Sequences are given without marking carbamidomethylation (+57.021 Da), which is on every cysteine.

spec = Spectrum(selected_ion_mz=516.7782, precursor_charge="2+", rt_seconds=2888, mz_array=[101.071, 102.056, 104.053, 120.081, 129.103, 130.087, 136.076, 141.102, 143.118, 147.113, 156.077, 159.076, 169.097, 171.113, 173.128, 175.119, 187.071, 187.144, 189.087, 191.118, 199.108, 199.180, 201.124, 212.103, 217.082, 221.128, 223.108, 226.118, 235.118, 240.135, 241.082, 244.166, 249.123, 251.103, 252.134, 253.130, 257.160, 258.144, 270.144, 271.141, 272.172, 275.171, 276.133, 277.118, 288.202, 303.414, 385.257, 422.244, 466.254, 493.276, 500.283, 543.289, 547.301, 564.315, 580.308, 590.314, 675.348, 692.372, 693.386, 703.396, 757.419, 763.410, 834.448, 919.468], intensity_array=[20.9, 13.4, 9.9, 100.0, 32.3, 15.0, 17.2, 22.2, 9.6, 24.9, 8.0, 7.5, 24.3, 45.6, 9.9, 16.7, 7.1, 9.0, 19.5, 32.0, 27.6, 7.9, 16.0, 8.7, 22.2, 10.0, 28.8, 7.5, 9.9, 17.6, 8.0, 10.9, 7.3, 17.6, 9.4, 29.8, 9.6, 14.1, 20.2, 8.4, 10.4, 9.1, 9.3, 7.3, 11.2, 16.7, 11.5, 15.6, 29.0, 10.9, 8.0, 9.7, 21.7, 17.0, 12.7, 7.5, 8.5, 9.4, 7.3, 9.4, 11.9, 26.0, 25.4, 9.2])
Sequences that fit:
1. TPAAQAAFQK, probability 0.99
Molecular formula: C46H73N13O14 | Error: +1.8 ppm | Matched intensity: 47% | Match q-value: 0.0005 | Precursor neutral mass: 1031.542 Da | Specificity: one end was not made by the enzyme | Residues the ladder does not order: none
Peak assignments: 147.113 = y1+, 275.171 = y2+, 422.244 = y3+, 493.276 = y4+, 564.315 = y5+, 692.372 = y6+, 763.410 = y7+, 834.448 = y8+, 466.254 = y9++, 199.108 = b2+, 270.144 = b3+, 129.103 = y1-H2O+, 130.087 = y1-NH3+, 257.160 = y2-H2O+, 258.144 = y2-NH3+, 675.348 = y6-NH3+, 252.134 = b3-H2O+, 171.113 = a2+, 240.135 = PAA internal, 271.141 = AAQ internal, 101.071 = immonium Q, 120.081 = immonium F

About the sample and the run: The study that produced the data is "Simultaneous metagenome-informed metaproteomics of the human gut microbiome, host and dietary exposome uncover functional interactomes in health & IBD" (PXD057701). Species in the dataset: Homo sapiens and Mus musculus. Digestion protease: trypsin. How were the ions fragmented? By HCD.